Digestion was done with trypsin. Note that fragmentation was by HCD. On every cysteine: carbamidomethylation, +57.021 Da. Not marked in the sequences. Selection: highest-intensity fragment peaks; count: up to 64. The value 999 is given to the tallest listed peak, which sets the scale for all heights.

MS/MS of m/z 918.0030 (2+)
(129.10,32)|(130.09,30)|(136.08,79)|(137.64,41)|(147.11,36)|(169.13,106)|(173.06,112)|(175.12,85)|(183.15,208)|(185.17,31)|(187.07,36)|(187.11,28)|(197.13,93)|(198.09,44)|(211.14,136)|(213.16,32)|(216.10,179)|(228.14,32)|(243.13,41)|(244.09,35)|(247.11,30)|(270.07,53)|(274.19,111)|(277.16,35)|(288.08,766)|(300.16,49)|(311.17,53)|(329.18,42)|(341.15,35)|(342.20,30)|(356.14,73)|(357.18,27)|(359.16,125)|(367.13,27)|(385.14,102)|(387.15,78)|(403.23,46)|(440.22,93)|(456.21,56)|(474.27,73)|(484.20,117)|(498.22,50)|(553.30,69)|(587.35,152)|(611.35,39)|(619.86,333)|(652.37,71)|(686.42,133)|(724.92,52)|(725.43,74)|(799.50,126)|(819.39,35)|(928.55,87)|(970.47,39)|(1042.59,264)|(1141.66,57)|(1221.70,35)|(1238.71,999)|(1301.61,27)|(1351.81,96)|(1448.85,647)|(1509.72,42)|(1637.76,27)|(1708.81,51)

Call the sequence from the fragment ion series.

The neutral mass of the precursor (m/z 918.0030, 2+) is 1833.991 Da.

Here is the y series, read from the C-terminus and starting from water plus a proton (19.018):
y1 175.12: +156.10 = R
y2 274.19: +99.07 = V
y3 403.23: +129.04 = E
y4 474.27: +71.04 = A
y5 587.35: +113.08 = L/I
y6 686.42: +99.07 = V
y7 799.50: +113.08 = L/I
y8 928.55: +129.05 = E
y9 1042.59: +114.04 = N
y10 1141.66: +99.07 = V
y11 1238.71: +97.05 = P
y13 1448.85: +210.14 = a gap (could be L/I + P, in either order)
How far from the last y ion to MH+? 386.15 = an unassigned stretch

b ions, from the N-terminus, starting at a proton (1.007):
b2 173.06: +172.05 = a gap (could be D + G, in either order)
b3 288.08: +115.02 = D
b4 387.15: +99.07 = V
b5 484.20: +97.05 = P

Joining the ladders at b 484.20 and y 1238.71: 113.10 = L/I

Combined: [172.05 Da]DVPLPVNELVLAEVR. These steps give only the mass of each gap. Any L could be I.

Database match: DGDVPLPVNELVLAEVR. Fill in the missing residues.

- DG: calculated 172.048, observed 172.05
The peptide's calculated mass is 1833.984 Da.

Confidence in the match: confident, 99%
Ions assigned: 169.13 int VP-CO; 173.06 b2; 175.12 y1; 183.15 int PL-CO; 185.17 int LV-CO; 197.13 int VP; 211.14 int PL; 213.16 int LV; 216.10 int NE-CO; 243.13 int EL; 244.09 int NE; 270.07 b3-H2O; 274.19 y2; 288.08 b3; 300.16 int AEV; 311.17 int PVN; 342.20 int ELV; 357.18 int NEL; 359.16 a4; 387.15 b4; 403.23 y3; 440.22 int PVNE; 456.21 a5; 474.27 y4; 484.20 b5; 553.30 int PVNEL; 587.35 y5; 611.35 y11-NH3 2+; 619.86 y11 2+; 652.37 int PVNELV; 686.42 y6; 724.92 y13 2+; 725.43 y13 2+ iso1; 799.50 y7; 928.55 y8; 1042.59 y9; 1141.66 y10; 1238.71 y11; 1448.85 y13